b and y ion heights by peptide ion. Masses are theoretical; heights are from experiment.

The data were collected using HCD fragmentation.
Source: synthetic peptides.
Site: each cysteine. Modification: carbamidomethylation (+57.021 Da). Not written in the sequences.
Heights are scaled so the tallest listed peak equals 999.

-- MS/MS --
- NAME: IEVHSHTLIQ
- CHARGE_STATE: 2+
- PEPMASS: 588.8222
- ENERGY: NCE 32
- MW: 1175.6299
#	m/z	intensidad	asignación
1	147.0764	999	y1
2	402.7036	480	b7++
3	260.1605	400	y2
4	243.1339	360	b2
5	917.4839	360	b8
6	804.3999	350	b7
7	459.2456	250	b8++
8	1030.5680	140	b9
9	703.3522	130	b6
10	566.2933	100	b5
11	479.2613	90	b4
12	835.4421	90	y7
13	934.5105	80	y8
14	698.3832	50	y6
15	352.1797	40	b6++
16	515.7877	40	b9++
17	532.2802	30	y9++
18	611.3511	30	y5
19	342.2024	20	b3
20	373.2445	20	y3
21	467.7589	20	y8++
22	1063.5531	20	y9
23	418.2247	10	y7++

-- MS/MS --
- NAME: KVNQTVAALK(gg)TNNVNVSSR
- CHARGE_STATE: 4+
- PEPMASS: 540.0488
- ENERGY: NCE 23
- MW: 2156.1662
#	m/z	intensidad	asignación
1	562.2944	999	y5
2	744.3999	500	y13++
3	616.8207	380	y10++
4	748.9126	340	b13++
5	670.3882	290	b6
6	349.1830	270	y3
7	571.3198	270	b5
8	673.3628	250	y11++
9	708.8813	240	y12++
10	741.4254	210	b7
11	812.4625	210	b8
12	448.2514	180	y4
13	371.2163	130	b7++
14	286.1635	100	b5++
15	406.7349	100	b8++
16	925.5466	100	b9
17	495.7518	90	y9++
18	335.6978	80	b6++
19	499.6108	70	b13+++
20	661.3628	60	y6
21	855.4683	60	b15++
22	990.4963	60	y9
23	798.4468	50	b14++
24	449.2443	40	y11+++
25	463.2769	40	b9++
26	470.2722	40	b4
27	532.6337	40	b14+++
28	584.3458	40	b10++
29	691.8912	40	b12++
30	775.4057	40	y7
31	281.6508	30	y5++
32	793.9341	30	y14++
33	262.1510	20	y2
34	331.1850	20	y6++
35	496.6024	20	y13+++
36	603.6708	20	b16+++
37	634.8697	20	b11++
38	889.4486	20	y8
39	175.1190	10	y1
40	224.6293	10	y4++
41	445.2279	10	y8++
42	472.9233	10	y12+++
43	644.0082	10	y17+++

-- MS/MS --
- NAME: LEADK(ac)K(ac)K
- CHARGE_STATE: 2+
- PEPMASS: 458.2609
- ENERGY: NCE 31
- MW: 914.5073
#	m/z	intensidad	asignación
1	673.3879	999	y5
2	317.2183	959	y2
3	147.1128	729	y1
4	243.1339	509	b2
5	802.4305	500	y6
6	487.3239	370	y3
7	602.3508	220	y4
8	300.1554	120	b5++
9	301.6790	30	y4++
10	337.1976	30	y5++

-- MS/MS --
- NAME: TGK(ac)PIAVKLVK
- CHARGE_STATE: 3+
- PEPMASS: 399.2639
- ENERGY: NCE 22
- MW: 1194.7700
#	m/z	intensidad	asignación
1	434.3049	999	y8++
2	547.8684	549	y10++
3	519.3577	509	y9++
4	867.6026	220	y8
5	329.1819	210	b3
6	657.4658	190	y6
7	159.0764	110	b2
8	586.4286	90	y5
9	147.1128	80	y1
10	487.3603	80	y4
11	539.3188	70	b5
12	610.3559	70	b6
13	475.8053	60	b9++
14	293.7180	40	y5++
15	329.2365	40	y6++
16	359.2653	40	y3
17	770.5499	40	y7
18	709.4243	30	b7
19	244.1838	20	y4++
20	246.1812	20	y2
21	305.6816	20	b6++
22	385.7786	20	y7++
23	426.2347	20	b4
24	950.6033	10	b9

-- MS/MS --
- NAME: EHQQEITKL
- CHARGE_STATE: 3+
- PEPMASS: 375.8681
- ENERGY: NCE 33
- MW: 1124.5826
#	m/z	intensidad	asignación
1	361.2445	999	y3
2	260.1969	830	y2
3	267.1088	802	b2
4	395.1674	605	b3
5	523.2260	225	b4
6	132.1019	211	y1
7	474.3286	211	y4
8	652.2686	98	b5
9	237.6679	56	y4++
10	603.3712	42	y5

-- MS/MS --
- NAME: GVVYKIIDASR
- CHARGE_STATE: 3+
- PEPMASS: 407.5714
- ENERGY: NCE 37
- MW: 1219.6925
#	m/z	intensidad	asignación
1	674.3832	999	y6
2	333.1881	849	y3
3	561.2991	819	y5
4	448.2150	440	y4
5	802.4781	310	y7
6	157.0972	270	b2
7	175.1190	260	y1
8	401.7427	90	y7++
9	262.1510	80	y2
10	256.1656	60	b3
11	965.5414	40	y8
12	660.4079	30	b6
13	483.2744	10	y8++